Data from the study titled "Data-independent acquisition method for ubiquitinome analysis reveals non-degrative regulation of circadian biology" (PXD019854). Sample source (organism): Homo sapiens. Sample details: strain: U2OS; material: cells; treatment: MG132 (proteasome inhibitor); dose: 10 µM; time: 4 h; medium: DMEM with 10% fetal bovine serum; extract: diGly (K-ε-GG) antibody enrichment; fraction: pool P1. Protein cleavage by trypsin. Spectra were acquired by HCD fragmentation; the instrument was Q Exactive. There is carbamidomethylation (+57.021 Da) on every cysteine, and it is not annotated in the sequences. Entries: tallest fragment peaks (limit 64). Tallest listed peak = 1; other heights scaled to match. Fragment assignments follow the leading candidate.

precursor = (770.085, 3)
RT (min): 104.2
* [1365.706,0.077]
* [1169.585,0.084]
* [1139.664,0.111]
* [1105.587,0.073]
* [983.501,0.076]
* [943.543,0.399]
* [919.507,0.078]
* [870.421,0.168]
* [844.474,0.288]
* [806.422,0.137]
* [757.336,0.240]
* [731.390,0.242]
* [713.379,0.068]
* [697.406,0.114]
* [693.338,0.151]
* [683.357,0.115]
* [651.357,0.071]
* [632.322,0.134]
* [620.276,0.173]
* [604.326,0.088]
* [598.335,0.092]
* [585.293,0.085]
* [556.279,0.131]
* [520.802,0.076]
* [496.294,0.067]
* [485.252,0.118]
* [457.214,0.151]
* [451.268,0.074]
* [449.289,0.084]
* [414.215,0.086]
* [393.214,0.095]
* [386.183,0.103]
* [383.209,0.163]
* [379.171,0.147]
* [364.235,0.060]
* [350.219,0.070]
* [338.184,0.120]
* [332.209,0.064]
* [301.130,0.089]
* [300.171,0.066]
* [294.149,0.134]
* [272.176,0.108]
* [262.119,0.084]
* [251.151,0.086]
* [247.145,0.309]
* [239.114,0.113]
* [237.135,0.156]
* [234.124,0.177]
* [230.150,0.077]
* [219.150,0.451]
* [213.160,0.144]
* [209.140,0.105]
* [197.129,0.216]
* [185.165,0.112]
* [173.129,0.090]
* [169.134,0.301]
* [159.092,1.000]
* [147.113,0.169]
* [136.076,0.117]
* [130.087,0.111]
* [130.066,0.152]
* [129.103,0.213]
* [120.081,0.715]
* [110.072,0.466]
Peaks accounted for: 147.113: y1 | 294.149: y2 | 457.214: y3 | 620.276: y4 | 757.336: y5 | 379.171: y5^2+ | 870.421: y6 | 983.501: y7 | 1169.585: y8 | 585.293: y8^2+ | 1365.706: y10 | 683.357: y10^2+ | 247.145: b2 | 632.322: b5 | 731.390: b6 | 844.474: b7 | 943.543: b8 | 520.802: b9^2+ | 1139.664: b10 | 129.103: y1-H2O | 130.087: y1-NH3 | 230.150: y2-CH4SO | 393.214: y3-CH4SO | 556.279: y4-CH4SO | 693.338: y5-CH4SO | 806.422: y6-CH4SO | 919.507: y7-CH4SO | 1105.587: y8-CH4SO | 651.357: y10-CH4SO^2+ | 713.379: b6-H2O | 219.150: a2 | 604.326: a5 | 169.134: VP-CO internal | 185.165: VL-CO internal | 197.129: VP internal | 209.140: HV-CO internal | 213.160: VL internal | 237.135: HV internal | 239.114: TH internal | 251.151: IH internal | 272.176: WI-CO internal | 300.171: WI internal | 301.130: HY internal | 338.184: THV internal | 350.219: HVL internal | 364.235: IIH internal | 383.209: PVW internal | 386.183: FTH internal | 414.215: IHY internal | 449.289: HVLV internal | 451.268: THVL internal | 485.252: VFTH internal | 496.294: PVWI internal | 110.072: imm H | 120.081: imm F | 136.076: imm Y | 159.092: imm W
Proposed peptide: FVFTHVLVPVWIIHYYM(ox)K, probability 0.99
Backbone bonds with an ion: 14 of 17
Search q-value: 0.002
From protein: NADH dehydrogenase [ubiquinone] 1 beta subcomplex subunit 6 (NDUFB6, O95139)
Measured neutral mass: 2307.233 Da
Cleavage: one end was not made by the enzyme
Residues whose order the peaks leave open: F1-V2, F3-H5